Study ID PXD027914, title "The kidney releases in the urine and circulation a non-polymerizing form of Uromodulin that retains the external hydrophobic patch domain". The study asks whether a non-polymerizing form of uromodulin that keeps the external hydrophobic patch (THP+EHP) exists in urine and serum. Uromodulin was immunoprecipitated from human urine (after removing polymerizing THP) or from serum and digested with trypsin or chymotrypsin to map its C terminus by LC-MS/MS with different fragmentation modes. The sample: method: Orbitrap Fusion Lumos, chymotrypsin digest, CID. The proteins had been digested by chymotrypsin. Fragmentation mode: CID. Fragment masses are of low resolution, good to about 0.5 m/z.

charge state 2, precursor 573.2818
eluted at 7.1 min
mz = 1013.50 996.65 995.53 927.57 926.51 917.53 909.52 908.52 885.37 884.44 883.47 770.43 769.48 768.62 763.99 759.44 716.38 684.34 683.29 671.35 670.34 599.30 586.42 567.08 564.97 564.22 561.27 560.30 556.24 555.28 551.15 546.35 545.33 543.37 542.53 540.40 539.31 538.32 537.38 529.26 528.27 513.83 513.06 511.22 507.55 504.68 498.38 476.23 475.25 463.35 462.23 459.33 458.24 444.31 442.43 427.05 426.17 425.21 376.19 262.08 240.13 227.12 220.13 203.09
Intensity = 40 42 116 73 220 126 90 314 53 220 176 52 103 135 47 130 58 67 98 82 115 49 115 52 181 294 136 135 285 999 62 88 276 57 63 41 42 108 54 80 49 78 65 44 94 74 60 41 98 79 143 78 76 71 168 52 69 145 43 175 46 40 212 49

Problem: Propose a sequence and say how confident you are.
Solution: EVSNRPSGVSN (0.99)

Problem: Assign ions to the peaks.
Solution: {"203.09": "y_2-NH3", "220.13": "y_2", "376.19": "y_4", "459.33": "y_9++", "560.30": "y_6", "564.22": "p-H2O++", "586.42": "b_5", "683.29": "b_6", "716.38": "y_7", "770.43": "b_7", "908.52": "b_9-H2O", "917.53": "y_9", "926.51": "b_9", "927.57": "b_9 M+1", "995.53": "b_10-H2O", "1013.50": "b_10"}

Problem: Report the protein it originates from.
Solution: Immunoglobulin lambda variable 2-14 (IGLV2-14, P01704), residues 71 to 81.

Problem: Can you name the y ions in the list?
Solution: y2, y4, y6, y7 and y9.

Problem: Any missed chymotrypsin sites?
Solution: No missed cleavages.

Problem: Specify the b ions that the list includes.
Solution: b5, b6, b7, b9 and b10.